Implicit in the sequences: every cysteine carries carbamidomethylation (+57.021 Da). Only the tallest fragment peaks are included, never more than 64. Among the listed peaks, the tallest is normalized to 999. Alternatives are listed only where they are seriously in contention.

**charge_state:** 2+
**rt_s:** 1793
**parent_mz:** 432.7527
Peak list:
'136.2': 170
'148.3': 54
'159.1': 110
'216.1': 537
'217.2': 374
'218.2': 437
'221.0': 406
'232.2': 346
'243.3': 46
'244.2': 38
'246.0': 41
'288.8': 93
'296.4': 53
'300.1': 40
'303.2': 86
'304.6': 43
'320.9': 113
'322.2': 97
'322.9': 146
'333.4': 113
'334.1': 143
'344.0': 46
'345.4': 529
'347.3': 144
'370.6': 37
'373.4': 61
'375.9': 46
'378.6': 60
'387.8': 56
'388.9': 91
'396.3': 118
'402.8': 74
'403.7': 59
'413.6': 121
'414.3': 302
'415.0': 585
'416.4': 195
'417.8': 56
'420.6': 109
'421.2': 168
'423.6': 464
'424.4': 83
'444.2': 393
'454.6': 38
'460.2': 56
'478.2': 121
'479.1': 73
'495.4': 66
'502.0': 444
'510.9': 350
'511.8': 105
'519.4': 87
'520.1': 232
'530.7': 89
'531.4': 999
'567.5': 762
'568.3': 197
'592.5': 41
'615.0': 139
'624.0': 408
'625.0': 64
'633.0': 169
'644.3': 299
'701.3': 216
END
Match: YGLSVLGR - 0.99
Explained intensity: 31%
Bonds covered: 6 of 7
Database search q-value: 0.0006
Protein: Selenide, water dikinase (selD, A0A2T5IB92)
Protein positions: 145-152
Organism: Trichococcus patagoniensis
Measured neutral mass: 863.491 Da
Order taken from the database: G7-R8
Fragment assignments:
221.0  b2
232.2  y2
322.9  y6++
334.1  b3
421.2  b4
423.6  p-H2O++
444.2  y4
520.1  b5
531.4  y5
644.3  y6
701.3  y7

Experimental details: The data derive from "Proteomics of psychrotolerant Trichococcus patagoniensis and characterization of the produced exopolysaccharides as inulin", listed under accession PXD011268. Material from Trichococcus patagoniensis was analysed. Sample conditions: strain: DSM 18806T; material: cells; treatment: growth at 30 °C; extract: French press lysate, in-gel tryptic digest; fraction: gel slice c. The protease here was trypsin. Data were collected with CID fragmentation on LTQ Orbitrap. The fragment scans are low resolution (about ±0.5 m/z).